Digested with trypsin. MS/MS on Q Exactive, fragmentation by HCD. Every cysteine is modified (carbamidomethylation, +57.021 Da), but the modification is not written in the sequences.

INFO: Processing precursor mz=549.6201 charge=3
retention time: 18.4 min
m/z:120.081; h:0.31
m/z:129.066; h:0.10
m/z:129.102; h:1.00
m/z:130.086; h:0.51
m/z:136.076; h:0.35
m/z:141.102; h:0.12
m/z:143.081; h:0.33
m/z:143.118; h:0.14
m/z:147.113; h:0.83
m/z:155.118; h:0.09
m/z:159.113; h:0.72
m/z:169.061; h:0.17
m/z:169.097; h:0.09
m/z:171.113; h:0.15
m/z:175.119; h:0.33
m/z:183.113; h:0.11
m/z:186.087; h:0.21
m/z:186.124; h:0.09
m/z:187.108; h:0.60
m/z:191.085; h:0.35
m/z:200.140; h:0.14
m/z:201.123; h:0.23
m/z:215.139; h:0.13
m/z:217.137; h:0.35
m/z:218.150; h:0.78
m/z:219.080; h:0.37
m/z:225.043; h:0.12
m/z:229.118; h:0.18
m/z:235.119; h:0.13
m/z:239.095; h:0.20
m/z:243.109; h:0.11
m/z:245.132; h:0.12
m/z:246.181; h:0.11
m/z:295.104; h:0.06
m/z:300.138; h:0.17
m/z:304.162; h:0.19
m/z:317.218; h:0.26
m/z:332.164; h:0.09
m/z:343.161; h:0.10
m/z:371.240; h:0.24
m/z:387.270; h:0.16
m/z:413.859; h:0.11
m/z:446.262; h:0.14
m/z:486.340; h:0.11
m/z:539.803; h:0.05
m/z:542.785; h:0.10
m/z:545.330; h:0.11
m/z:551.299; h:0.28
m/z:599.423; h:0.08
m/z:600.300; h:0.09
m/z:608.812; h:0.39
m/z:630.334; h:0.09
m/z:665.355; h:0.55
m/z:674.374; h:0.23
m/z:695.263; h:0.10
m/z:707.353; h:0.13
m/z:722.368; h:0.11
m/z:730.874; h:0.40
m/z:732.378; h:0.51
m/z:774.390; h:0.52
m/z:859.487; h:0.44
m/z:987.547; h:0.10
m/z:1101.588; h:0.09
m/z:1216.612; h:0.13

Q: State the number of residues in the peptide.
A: 15 residues.

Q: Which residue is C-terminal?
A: Lysine (K).

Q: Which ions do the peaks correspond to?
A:
129.102	y1-H2O
130.086	y1-NH3
143.118	int VA-CO
147.113	y1
159.113	y3++
169.097	b2-H2O
171.113	int VA
186.087	int QG
186.124	int GK
187.108	b2
191.085	int SM-CO
200.140	y2-H2O
201.123	y2-NH3
217.137	int ML-CO
218.150	y2
219.080	int SM
229.118	int LD
243.109	int NQ
245.132	int ML
300.138	b3-H2O
317.218	y3
332.164	int SML
343.161	int LDN
446.262	y4
542.785	y10-NH3++
545.330	y5
551.299	y10++
600.300	y11-NH3++
608.812	y11++
665.355	y12++
674.374	y6
722.368	y13-NH3++
730.874	y13++
774.390	y14++
859.487	y8
987.547	y9
1101.588	y10
1216.612	y11

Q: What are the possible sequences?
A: VSMLDNQGKEVEVAK
Confidence in the match: high, 99%